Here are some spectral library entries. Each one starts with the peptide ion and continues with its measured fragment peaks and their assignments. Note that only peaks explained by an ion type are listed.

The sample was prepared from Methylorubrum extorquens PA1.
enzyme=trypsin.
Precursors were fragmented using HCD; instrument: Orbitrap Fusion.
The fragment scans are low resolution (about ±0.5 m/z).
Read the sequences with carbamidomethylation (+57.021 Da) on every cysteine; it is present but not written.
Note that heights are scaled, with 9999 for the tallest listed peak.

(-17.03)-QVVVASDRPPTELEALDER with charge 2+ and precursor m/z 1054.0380
- 304.3=9999 "y2"
- 713.7=8822 "y12++"
- 1805.0=3115 "b17 iso1"
- 1803.9=2350 "b17"
- 1505.1=1203 "b14"
- 838.6=1201 "b8"
- 409.2=998 "b4"
- 310.2=831 "b3"
- 175.2=762 "y1"
Probability correct: 99%

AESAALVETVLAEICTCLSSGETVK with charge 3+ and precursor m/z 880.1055
- 620.2=9999 "y6"
- 707.4=8251 "y7"
- 147.2=4626 "y1"
- 347.2=4604 "y3"
- 201.1=4397 "b2"
- 533.3=3982 "y5"
- 820.5=3918 "y8"
- 1241.7=3889 "y11"
- 246.1=3615 "y2"
- 490.7=3293 "y9++"
- 525.3=3269 "b6-H2O"
- 643.3=3100 "b13++"
- 980.6=2878 "y9"
- 270.2=2817 "b3-H2O"
- 642.3=2741 "b7"
- 173.1=2418 "a2"
- 962.5=2149 "y9-H2O"
Probability correct: 99%

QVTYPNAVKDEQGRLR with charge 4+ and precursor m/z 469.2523
- 461.7=9999 "y12+++"
- 464.8=6684 "parent-H2O++++"
- 643.5=3847 "y11++"
- 516.1=3764 "y13+++"
- 691.9=3613 "y12++"
- 586.5=3239 "y10++"
- 136.1=2278 "immonium Y"
- 437.3=1756 "b8++ or y7++"
- 175.2=1418 "y1"
- 550.9=1400 "y9++"
- 685.4=855 "b6-H2O"
- 200.1=810 "a2"
Probability correct: 99%